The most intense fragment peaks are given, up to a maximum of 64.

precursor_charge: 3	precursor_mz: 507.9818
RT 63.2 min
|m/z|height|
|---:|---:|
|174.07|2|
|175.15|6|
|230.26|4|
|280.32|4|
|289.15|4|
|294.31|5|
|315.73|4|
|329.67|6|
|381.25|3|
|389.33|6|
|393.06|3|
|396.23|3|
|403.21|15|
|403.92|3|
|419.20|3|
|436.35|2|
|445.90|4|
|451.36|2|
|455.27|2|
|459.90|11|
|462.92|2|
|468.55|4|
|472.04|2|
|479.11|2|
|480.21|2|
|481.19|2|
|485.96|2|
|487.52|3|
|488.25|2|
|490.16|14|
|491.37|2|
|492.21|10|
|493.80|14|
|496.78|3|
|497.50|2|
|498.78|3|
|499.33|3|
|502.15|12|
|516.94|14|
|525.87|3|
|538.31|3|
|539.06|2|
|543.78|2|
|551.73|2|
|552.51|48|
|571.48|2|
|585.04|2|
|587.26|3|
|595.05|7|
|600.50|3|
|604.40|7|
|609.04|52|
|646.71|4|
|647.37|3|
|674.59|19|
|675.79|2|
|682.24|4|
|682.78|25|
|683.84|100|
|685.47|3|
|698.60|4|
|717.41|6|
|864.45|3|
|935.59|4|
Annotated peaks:
| m/z | ion |
|---|---|
| 175.15 | y1 |
| 419.20 | y3 |
| 490.16 | y4 |
| 604.40 | y5 |
| 717.41 | y6 |
| 864.45 | y7 |
| 935.59 | y8 |
| 403.21 | b3++ |
| 459.90 | b4++ |
| 516.94 | b5++ |
| 552.51 | b6++ |
| 609.04 | b7++ |
| 674.59 | b8++ |
| 289.15 | y2-NH3 |
| 502.15 | prec-H2O+++ |
Candidate sequences: {"(+229.16)-K(+229.16)AFLNAIMR": 0.99}
PTMs: a TMT 6/10/11-plex tag on the N-terminus and a TMT 6/10/11-plex tag on K1; Elemental formula: C64[13C]8H122N16[15N]2O15S; Theoretical neutral mass: 1520.9267 Da; Precursor mass error: -2.0 ppm; Share of listed intensity explained: 43%; Cleavages seen: 8 of 8; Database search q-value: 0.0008; Observed mass: 1520.924 Da

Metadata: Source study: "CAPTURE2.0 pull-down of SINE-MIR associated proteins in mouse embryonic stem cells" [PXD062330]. Source organism: Mus musculus. Conditions of this sample: strain: embryonic stem cells; material: cells; extract: CAPTURE2.0 biotin pull-down (biotinylated dCas9 with MIR-targeting sgRNAs). The proteins had been digested by trypsin. Precursors were fragmented using CID; instrument: Orbitrap Eclipse. The fragment scans are low resolution (about ±0.5 m/z).